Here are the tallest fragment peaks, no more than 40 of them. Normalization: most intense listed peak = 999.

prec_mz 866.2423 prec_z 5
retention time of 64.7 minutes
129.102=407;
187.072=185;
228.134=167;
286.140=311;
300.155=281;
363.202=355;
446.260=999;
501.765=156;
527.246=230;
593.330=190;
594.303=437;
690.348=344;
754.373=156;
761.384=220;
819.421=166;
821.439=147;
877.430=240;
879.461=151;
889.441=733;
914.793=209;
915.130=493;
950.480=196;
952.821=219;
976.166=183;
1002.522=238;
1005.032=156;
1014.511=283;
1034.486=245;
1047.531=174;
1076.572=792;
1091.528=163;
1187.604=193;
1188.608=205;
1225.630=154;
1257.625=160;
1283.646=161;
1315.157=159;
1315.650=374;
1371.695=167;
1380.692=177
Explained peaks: y4 at 446.260, y5 at 593.330, y7 at 821.439, y8 at 950.480, y12 at 1380.692, y14(2+) at 819.421, y17(2+) at 1005.032, y22(2+) at 1257.625, y23(2+) at 1315.157, y24(2+) at 1371.695, y24(3+) at 914.793, y26(3+) at 976.166, y27(3+) at 1014.511, y28(3+) at 1047.531, b3 at 363.202, b6 at 690.348, b7 at 761.384, b8 at 889.441, b9 at 1002.522, b9(2+) at 501.765, b11 at 1187.604, b11(2+) at 594.303, y1-H2O at 129.102, y22-CH4SO(2+) at 1225.630, internal DA at 187.072, internal LN at 228.134, internal AVD at 286.140, internal DAL at 300.155, internal PTEAQ at 527.246, y24(3+) isotope at 915.130, b11 isotope at 1188.608, y23(2+) isotope at 1315.650
Candidate: KYAPTEAQLNAVDALIDSM[Oxidation]SLAKKDEKTDTLEDLFPTTK - 90%
Modifications: oxidation on M19
Precursor mass error: -1.8 ppm
Taxon: Homo sapiens
Precursor neutral mass: 4326.175 Da
Residues whose order the peaks leave open: K1-A3, P4-E6, N10-A11, A14-L15, S18-A22, K23-D25, E26-K27, T28-L31, D33-L34, P36-K39

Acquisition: The specimen is from Homo sapiens. Conditions of this sample: clinical group: histologically normal; time: fetal; material: ovary; extract: basic reversed-phase peptide fractionation; method: basic reversed-phase fractionation, LTQ Orbitrap Elite; fraction: 01. Proteolytic enzyme: trypsin. Fragmentation was carried out by HCD.